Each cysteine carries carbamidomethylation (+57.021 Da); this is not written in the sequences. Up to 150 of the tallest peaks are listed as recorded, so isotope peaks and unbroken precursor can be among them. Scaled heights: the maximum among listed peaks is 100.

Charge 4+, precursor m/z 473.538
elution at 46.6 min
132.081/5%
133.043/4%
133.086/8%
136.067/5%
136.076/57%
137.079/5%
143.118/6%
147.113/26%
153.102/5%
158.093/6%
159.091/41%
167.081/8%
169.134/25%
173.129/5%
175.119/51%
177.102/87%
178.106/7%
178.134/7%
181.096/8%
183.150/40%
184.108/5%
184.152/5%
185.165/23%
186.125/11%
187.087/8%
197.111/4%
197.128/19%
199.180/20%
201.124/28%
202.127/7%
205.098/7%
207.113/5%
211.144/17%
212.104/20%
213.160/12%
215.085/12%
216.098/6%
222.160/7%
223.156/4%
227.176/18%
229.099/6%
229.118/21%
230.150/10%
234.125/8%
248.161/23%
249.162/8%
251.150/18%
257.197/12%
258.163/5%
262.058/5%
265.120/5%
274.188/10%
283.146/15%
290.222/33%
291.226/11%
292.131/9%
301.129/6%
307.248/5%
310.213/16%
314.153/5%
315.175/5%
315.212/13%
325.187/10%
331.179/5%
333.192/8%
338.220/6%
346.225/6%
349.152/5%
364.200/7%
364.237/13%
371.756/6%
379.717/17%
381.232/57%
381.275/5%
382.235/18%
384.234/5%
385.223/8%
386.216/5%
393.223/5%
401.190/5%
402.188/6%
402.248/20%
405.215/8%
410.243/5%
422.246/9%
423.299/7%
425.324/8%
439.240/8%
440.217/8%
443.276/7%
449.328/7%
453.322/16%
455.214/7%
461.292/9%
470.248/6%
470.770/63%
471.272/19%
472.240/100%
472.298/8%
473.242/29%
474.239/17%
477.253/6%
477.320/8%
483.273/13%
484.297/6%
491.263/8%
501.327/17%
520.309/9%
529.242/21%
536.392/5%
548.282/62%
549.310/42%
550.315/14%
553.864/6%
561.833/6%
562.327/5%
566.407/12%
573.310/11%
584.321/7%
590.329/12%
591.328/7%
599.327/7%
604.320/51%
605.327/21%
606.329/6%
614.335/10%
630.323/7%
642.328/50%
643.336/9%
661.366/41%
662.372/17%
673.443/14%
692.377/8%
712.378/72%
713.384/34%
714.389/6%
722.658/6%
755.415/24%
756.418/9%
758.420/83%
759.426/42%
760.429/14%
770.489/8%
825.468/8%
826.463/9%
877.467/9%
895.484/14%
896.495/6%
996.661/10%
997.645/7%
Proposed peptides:
1. GFKKPVLLLHPLGGWTK (99%)
Modified residues: none; Molecular formula: C93H147N23O19; Theoretical neutral mass: 1890.1244 Da; Organism: Elysia crispata
Fragment ions:
| m/z | ion |
|---|---|
| 147.11 | y1 |
| 248.16 | y2 |
| 491.26 | y4 |
| 548.28 | y5 |
| 661.37 | y6 |
| 758.42 | y7 |
| 379.72 | y7++ |
| 895.48 | y8 |
| 205.10 | b2 |
| 333.19 | b3 |
| 461.29 | b4 |
| 770.49 | b7 |
| 996.66 | b9 |
| 230.15 | y2-H2O |
| 877.47 | y8-H2O |
| 439.24 | y8-H2O++ |
| 187.09 | b2-H2O |
| 158.09 | b3-H2O++ |
| 443.28 | b4-H2O |
| 177.10 | a2 |
| 301.13 | int GGW |
| 310.21 | int PVL |
| 325.19 | int PLGG |
| 364.24 | int LLH |
| 423.30 | int PVLL |
| 453.32 | int KKPV |
| 477.32 | int LLLH |
| 673.44 | int PVLLLH |
| 159.09 | imm. W |
| 178.11 | a2 iso1 |
| 249.16 | y2 iso1 |
| 662.37 | y6 iso1 |
| 759.43 | y7 iso1 |
| 760.43 | y7 iso2 |
| 896.50 | y8 iso1 |

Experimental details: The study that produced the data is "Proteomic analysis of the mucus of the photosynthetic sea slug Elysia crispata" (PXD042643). Organism of origin: Elysia crispata. Mucus extracted in Tris/urea/SDS buffer, reduced, alkylated, acetone-precipitated; SDS-PAGE, in-gel trypsin digestion; nanoLC (EASY-Spray C18, 120 min gradient) on Q Exactive Orbitrap MS/MS. Experimental condition: material: mucus; time: adult. Enzymatic digestion was performed using trypsin. The mass spectrometer used was Q Exactive, with HCD as the fragmentation method.